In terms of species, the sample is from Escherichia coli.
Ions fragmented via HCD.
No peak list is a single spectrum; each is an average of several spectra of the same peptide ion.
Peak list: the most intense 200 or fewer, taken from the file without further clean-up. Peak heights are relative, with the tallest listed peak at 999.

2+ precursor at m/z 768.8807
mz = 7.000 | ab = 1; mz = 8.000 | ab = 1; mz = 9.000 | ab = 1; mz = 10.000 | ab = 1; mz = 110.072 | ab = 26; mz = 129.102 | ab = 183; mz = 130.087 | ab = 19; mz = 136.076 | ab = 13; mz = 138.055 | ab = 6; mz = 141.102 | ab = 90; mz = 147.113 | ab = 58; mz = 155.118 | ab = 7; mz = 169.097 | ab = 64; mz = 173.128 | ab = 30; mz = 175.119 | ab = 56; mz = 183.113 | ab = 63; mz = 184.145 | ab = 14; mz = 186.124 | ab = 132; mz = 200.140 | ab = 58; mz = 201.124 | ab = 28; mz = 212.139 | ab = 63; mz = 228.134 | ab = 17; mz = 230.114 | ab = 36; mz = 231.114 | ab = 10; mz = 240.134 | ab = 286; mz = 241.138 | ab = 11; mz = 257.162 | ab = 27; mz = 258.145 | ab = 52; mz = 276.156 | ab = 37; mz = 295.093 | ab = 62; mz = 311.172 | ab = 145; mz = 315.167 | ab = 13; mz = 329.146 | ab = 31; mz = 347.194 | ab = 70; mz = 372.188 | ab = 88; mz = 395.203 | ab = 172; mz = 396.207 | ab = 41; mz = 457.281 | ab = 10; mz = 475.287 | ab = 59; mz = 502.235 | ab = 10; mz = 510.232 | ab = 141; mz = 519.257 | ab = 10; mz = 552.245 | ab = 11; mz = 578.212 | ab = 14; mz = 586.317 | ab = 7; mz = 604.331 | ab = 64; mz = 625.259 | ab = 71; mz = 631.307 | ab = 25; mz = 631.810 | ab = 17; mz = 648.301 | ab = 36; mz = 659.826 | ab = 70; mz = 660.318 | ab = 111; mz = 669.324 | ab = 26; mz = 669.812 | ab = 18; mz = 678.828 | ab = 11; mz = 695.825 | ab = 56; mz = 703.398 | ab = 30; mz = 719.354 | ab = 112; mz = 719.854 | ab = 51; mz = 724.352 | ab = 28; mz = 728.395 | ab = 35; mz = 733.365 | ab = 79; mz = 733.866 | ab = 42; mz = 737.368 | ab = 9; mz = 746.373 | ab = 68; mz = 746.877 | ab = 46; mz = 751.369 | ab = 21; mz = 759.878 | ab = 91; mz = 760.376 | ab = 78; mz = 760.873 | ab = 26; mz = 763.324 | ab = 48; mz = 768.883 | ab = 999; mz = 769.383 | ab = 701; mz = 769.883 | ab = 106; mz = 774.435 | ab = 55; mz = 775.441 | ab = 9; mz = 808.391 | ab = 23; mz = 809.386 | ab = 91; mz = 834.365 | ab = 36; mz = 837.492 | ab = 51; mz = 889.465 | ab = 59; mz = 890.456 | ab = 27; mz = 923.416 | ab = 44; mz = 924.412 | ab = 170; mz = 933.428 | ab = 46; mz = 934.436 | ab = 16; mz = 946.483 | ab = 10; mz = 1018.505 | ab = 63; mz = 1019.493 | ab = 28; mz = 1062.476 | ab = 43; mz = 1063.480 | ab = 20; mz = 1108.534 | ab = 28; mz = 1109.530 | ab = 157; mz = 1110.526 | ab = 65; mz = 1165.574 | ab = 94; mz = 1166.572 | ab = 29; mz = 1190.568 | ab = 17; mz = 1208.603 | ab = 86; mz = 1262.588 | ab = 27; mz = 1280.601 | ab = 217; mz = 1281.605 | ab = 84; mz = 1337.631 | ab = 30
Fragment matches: 129.102 -> y1-18, 130.087 -> y1-17, 147.113 -> y1, 240.134 -> b2-17, 241.138 -> b2-17 13C, 257.162 -> b2, 258.145 -> y2-18, 276.156 -> y2, 347.194 -> y3, 372.188 -> b3, 457.281 -> y4-18, 475.287 -> y4, 502.235 -> b4-17, 519.257 -> b4, 586.317 -> y5-18, 604.331 -> y5, 631.307 -> b11(2+), 631.810 -> b11(2+) 13C, 648.301 -> b5, 695.825 -> b12(2+), 703.398 -> y6, 724.352 -> y12-18(2+), 733.365 -> y12(2+), 733.866 -> y12(2+) 13C, 759.878 -> parent-18(2+), 760.376 -> parent-18(2+) 13C, 760.873 -> parent-18(2+) 13C2, 763.324 -> b6, 768.883 -> parent(2+), 769.383 -> parent(2+) 13C, 769.883 -> parent(2+) 13C2, 774.435 -> y7, 775.441 -> y7 13C, 834.365 -> b7, 889.465 -> y8, 890.456 -> y8 13C, 933.428 -> b8, 934.436 -> b8 13C, 1018.505 -> y9, 1019.493 -> y9 13C, 1062.476 -> b9, 1063.480 -> b9 13C, 1165.574 -> y10, 1166.572 -> y10 13C, 1190.568 -> b10, 1262.588 -> y11-18, 1280.601 -> y11, 1281.605 -> y11 13C
Candidate: AK[Carbamidomethyl]DFEDAVEKAEK (confidence 60%); [Carbamidomethyl]-AKDFEDAVEKAEK (confidence 35%)
Protein match: Bifunctional aldehyde-alcohol dehydrogenase AdhE (adhE, P0A9Q7) | Organism: Escherichia coli